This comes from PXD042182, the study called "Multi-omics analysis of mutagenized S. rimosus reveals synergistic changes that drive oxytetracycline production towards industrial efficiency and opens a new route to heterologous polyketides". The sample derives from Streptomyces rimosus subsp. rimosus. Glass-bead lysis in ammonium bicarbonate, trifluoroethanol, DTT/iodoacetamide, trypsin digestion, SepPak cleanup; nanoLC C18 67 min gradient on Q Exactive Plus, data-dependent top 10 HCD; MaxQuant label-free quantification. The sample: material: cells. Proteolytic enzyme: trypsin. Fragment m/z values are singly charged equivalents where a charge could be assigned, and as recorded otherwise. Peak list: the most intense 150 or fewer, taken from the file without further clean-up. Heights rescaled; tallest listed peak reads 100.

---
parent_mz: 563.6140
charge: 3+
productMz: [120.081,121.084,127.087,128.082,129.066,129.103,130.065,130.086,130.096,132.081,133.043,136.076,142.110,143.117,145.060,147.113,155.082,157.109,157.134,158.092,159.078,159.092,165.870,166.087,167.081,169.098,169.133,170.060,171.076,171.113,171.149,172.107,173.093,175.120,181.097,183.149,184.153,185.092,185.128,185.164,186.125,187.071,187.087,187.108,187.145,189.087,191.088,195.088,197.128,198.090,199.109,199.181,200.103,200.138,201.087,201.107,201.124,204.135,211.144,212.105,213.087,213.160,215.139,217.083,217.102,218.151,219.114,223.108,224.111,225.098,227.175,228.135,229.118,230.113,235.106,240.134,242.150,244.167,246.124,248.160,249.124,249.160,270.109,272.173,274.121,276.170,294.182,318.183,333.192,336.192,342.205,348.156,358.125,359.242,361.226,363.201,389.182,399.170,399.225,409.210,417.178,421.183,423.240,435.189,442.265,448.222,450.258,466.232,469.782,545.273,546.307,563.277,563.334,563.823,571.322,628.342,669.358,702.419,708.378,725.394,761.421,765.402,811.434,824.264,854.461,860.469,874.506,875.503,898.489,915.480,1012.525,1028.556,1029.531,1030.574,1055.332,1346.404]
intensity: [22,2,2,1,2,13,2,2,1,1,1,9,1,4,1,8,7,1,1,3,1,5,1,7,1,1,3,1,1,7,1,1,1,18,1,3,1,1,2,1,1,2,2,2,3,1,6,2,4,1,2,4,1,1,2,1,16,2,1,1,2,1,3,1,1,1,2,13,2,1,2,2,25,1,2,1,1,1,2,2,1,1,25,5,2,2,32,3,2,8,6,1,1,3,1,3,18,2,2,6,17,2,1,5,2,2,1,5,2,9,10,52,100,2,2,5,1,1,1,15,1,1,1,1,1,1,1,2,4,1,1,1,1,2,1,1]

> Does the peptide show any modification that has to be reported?
No modification to report.

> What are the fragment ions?
175.120 y1, 359.242 y3, 571.322 y5, 628.342 y6, 725.394 y7, 363.201 y7++, 274.121 b2, 421.183 b3, 157.109 y1-H2O, 158.092 y1-NH3, 708.378 y7-NH3, 246.124 a2, 120.081 immonium F, 159.092 immonium W, 121.084 immonium F iso1

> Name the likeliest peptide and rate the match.
SWFAELTEPGPDALR (near certain)

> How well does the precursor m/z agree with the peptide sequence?
The calculated value is m/z 563.6141, and the resulting error is -0.2 ppm.

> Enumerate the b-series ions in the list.
b2 and b3.

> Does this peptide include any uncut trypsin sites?
Zero.

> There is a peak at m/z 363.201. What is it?
Peak at m/z 363.201, assigned y7++: the last 7 residues (PGPDALR), charge 2+.